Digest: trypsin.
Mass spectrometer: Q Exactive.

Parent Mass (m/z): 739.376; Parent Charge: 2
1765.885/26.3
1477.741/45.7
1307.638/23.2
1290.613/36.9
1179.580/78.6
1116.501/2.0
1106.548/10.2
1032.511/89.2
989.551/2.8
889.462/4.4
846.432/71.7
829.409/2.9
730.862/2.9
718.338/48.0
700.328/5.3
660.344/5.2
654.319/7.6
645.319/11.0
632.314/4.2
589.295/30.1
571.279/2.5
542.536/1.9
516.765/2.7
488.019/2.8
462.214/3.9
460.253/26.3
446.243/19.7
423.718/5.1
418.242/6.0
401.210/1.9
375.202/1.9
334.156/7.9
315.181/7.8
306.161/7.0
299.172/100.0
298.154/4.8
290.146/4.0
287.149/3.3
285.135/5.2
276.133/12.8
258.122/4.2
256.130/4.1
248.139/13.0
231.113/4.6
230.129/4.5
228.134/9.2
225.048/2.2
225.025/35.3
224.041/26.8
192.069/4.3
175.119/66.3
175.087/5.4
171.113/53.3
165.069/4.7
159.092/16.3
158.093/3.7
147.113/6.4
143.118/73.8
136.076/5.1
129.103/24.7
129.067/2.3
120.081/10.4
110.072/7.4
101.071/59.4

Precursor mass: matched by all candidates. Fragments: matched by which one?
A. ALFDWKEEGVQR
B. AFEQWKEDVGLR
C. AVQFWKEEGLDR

(C)

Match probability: 0.99
Fragment assignments: 101.071 imm(Q), 120.081 imm(F), 143.118 a2, 158.093 y1-NH3, 159.092 imm(W), 171.113 b2, 175.119 y1, 228.134 internal VQ, 248.139 internal QF-CO, 276.133 internal QF, 290.146 y2, 299.172 b3, 306.161 internal FW-CO, 315.181 internal WK, 334.156 internal FW, 375.202 internal VQF, 418.242 a4, 423.718 y7²⁺, 446.243 b4, 460.253 y4, 462.214 internal QFW, 516.765 y8²⁺, 571.279 y5-H2O, 589.295 y5, 632.314 b5, 645.319 y10-H2O²⁺, 654.319 y10²⁺, 700.328 y6-H2O, 718.338 y6, 730.862 parent-NH3²⁺, 829.409 y7-NH3, 846.432 y7, 889.462 b7, 1032.511 y8, 1179.580 y9, 1290.613 y10-NH3, 1307.638 y10, 1477.741 parent